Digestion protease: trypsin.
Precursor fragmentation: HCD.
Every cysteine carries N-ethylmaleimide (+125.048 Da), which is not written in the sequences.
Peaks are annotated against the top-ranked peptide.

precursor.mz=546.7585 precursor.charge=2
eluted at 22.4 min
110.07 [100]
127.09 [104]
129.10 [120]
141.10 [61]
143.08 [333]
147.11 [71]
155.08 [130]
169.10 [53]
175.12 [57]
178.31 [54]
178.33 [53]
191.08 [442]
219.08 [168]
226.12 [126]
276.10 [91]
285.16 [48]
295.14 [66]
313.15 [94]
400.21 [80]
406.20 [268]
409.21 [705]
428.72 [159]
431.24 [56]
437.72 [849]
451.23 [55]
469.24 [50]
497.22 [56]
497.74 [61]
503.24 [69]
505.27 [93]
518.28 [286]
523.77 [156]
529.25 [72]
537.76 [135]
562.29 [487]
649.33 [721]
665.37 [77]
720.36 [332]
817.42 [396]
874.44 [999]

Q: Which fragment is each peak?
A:
m/z 175.12: y1+ +R
m/z 406.20: y4+ +GSS
m/z 505.27: y5+ +V
m/z 562.29: y6+ +G
m/z 649.33: y7+ +S
m/z 720.36: y8+ +A
m/z 817.42: y9+ +P
m/z 409.21: y9++
m/z 874.44: y10+ +G
m/z 437.72: y10++
m/z 503.24: y11++ +M
m/z 219.08: b2+ +SM
m/z 276.10: b3+ +G
m/z 400.21: y9-H2O++
m/z 428.72: y10-H2O++
m/z 191.08: a2+
m/z 127.09: internal-GP-CO
m/z 141.10: internal-PA-CO
m/z 155.08: internal-GP
m/z 169.10: internal-PA
m/z 226.12: internal-GPA
m/z 313.15: internal-GPAS
m/z 469.24: internal-PASGVG

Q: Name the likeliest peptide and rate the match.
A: SMGPASGVGSSR
Chance of being right: 99%